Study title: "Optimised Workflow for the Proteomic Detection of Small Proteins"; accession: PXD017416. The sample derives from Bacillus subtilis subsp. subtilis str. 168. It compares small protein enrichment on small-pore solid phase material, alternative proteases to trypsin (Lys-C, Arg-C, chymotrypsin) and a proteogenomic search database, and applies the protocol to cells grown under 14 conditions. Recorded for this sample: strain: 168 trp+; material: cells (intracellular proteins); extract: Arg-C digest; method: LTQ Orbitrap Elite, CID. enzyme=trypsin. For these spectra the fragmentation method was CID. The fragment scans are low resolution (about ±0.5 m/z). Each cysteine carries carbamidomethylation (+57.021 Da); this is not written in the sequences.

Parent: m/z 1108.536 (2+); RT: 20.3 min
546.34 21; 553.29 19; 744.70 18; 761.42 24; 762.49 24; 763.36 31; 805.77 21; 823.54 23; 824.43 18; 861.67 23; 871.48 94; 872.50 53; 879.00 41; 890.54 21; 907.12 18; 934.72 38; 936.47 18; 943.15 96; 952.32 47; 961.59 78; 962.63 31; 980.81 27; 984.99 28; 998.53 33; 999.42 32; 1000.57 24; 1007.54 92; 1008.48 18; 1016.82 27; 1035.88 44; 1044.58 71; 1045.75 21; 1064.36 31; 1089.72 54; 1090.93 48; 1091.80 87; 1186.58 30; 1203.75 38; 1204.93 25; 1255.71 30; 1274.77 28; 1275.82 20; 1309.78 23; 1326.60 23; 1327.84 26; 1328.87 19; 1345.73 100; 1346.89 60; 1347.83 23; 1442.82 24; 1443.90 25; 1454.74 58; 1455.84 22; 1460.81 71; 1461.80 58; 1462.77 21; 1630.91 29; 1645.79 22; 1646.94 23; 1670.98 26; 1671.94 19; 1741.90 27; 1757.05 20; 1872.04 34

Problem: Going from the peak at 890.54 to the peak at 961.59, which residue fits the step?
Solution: Gap: 71.05 | Match: alanine (A) | Residue mass: 71.04

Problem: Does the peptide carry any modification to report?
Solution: No, none.

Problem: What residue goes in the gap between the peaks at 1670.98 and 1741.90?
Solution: Subtraction gives 70.92, which matches the residue mass of alanine (A) (71.04).

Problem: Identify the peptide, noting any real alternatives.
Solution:
* IAEEQGKDAANKAQSEAEAAGK (0.99)

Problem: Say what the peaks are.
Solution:
546.34  y6
762.49  y8
890.54  y9
961.59  y10
1089.72  y11
1203.75  y12
1274.77  y13
1345.73  y14
1460.81  y15
1645.79  y17
823.54  y17^2
952.32  y19^2
1016.82  y20^2
871.48  b8
1255.71  b12
1454.74  b14
1670.98  b16
1741.90  b17
1327.84  y14-H2O
1442.82  y15-H2O
553.29  b5-H2O
1309.78  b13-NH3
872.50  b8 13C
962.63  y10 13C
1204.93  y12 13C
1275.82  y13 13C
1328.87  y14-H2O 13C
1346.89  y14 13C
1455.84  b14 13C
1461.80  y15 13C
1646.94  y17 13C
1671.94  b16 13C

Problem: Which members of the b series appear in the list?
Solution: b8, b12, b14, b16 and b17.

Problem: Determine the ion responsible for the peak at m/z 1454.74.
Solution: The ion b14 accounts for m/z 1454.74: the first 14 residues (IAEEQGKDAANKAQ), charge 1+.

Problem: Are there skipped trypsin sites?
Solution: Missed sites: 2, after K7 and K12.